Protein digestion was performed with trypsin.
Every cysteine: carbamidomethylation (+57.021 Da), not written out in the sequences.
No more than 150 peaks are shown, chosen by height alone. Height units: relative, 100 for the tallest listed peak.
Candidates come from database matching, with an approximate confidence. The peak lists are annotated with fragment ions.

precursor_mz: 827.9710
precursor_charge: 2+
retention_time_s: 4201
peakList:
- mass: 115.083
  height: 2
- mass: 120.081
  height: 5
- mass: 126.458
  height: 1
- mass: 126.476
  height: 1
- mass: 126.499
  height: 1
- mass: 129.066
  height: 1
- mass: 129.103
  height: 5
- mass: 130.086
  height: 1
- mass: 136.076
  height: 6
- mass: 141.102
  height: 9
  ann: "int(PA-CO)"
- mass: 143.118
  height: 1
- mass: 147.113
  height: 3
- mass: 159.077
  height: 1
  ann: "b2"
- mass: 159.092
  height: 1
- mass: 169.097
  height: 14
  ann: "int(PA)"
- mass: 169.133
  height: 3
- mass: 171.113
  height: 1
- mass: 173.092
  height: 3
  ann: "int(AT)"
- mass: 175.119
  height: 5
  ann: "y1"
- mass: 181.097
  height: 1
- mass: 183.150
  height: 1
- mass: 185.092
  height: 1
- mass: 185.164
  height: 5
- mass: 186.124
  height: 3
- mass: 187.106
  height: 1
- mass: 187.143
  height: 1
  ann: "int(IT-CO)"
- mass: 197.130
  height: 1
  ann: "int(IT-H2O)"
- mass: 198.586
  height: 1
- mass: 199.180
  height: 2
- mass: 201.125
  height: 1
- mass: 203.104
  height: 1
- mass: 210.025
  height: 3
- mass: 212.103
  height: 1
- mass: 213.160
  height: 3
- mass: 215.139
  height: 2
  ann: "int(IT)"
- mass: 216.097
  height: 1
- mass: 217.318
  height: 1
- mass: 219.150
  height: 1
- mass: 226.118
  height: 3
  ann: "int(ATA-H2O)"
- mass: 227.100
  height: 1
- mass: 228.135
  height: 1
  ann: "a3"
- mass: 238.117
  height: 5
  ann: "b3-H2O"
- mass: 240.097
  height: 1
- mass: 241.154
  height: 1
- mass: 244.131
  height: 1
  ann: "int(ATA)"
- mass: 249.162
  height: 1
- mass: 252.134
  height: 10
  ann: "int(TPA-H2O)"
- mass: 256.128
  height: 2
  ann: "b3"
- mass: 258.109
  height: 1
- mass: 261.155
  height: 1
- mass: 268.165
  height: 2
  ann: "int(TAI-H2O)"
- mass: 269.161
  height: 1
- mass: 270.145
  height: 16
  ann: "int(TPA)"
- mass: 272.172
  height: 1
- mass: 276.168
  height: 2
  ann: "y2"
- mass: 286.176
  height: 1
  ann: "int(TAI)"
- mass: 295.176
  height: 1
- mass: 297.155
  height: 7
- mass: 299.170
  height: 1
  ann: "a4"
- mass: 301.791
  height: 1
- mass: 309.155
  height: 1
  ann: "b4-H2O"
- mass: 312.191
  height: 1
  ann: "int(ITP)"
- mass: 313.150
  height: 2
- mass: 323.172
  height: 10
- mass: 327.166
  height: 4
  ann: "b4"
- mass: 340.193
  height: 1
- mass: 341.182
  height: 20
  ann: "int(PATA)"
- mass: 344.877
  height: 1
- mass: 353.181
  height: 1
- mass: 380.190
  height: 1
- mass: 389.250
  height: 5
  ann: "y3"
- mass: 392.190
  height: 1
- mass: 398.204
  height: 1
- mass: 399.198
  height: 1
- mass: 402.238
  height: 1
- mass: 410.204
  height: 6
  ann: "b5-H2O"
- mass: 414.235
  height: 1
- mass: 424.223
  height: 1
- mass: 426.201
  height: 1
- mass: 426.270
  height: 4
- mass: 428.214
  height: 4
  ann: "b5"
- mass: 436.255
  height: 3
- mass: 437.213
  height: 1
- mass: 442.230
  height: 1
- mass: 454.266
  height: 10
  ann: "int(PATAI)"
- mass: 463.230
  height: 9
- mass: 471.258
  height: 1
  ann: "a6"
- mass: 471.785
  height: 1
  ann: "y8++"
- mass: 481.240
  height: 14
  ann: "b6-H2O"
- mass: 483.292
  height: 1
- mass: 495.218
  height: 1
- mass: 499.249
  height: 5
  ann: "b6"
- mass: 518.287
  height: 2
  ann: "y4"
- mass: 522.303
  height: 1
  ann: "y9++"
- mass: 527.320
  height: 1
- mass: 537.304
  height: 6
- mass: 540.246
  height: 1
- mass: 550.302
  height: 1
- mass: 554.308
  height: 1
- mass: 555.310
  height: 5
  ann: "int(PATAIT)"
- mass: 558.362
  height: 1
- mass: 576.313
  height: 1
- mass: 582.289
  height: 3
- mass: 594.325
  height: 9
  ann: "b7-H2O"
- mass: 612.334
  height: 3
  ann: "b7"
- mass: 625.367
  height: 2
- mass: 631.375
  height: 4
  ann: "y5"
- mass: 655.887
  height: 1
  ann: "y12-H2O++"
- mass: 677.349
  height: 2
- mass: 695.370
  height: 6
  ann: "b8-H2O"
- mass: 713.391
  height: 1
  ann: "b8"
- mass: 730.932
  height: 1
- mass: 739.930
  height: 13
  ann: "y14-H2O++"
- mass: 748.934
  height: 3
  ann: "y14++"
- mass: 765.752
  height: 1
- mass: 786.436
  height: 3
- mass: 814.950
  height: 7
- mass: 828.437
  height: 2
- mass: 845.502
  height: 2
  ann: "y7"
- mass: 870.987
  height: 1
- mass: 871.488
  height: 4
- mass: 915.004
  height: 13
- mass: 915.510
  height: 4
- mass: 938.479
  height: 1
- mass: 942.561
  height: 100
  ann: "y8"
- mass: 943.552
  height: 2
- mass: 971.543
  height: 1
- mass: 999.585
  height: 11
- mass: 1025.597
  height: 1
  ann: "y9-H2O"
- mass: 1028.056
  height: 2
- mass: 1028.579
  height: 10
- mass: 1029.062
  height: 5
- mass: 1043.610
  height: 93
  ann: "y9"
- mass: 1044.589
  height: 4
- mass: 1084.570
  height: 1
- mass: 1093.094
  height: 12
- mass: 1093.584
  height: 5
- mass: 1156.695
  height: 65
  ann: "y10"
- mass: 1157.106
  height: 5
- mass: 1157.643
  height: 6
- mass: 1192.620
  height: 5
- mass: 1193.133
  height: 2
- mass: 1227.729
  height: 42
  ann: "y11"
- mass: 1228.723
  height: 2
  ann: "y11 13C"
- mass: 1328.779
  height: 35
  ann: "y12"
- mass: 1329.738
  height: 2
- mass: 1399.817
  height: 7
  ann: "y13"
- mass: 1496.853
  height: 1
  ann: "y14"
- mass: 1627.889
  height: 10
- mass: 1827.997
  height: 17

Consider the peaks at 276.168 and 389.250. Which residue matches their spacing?
Measured gap 113.082 versus residue mass 113.084: a match to leucine or isoleucine (L/I).

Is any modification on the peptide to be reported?
None.

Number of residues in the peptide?
Length: 16 residues.

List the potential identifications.
GTPATAITPTIIEITR
Estimated probability: 0.99